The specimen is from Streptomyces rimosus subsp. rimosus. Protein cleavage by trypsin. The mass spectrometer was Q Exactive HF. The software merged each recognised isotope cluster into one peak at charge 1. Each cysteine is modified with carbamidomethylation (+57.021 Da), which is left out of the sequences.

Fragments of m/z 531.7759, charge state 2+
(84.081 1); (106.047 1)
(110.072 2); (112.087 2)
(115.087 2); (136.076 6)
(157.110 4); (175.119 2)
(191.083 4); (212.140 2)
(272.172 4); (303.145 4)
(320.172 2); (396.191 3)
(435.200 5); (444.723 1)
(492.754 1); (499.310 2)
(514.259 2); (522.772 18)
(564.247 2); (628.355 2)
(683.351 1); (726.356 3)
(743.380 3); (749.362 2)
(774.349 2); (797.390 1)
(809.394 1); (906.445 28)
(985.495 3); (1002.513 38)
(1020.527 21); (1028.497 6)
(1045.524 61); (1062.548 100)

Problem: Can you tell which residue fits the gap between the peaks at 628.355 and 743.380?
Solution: The difference is 115.025, which corresponds to aspartate (D), residue mass 115.027.

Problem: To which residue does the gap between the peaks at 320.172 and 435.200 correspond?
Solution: Measured gap 115.028 versus residue mass 115.027: a match to aspartate (D).

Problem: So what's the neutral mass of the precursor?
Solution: That works out to 1061.537 Da: (m/z − 1.00728) × 2.

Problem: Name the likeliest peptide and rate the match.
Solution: YRDEARPR
P(correct): 99%
Alternatives: nothing close

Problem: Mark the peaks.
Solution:
m/z 112.087: imm(R-NH3)
m/z 136.076: imm(Y)
m/z 157.110: y1-H2O
m/z 175.119: y1
m/z 272.172: y2
m/z 303.145: b2-NH3
m/z 320.172: b2
m/z 396.191: b6^2
m/z 435.200: b3
m/z 444.723: b7^2
m/z 499.310: y4
m/z 522.772: precursor-H2O^2
m/z 564.247: b4
m/z 628.355: y5
m/z 726.356: y6-NH3
m/z 743.380: y6
m/z 774.349: b6-NH3
m/z 1062.548: precursor

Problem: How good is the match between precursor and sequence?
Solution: A theoretical m/z of 531.7756 puts the error at +0.6 ppm.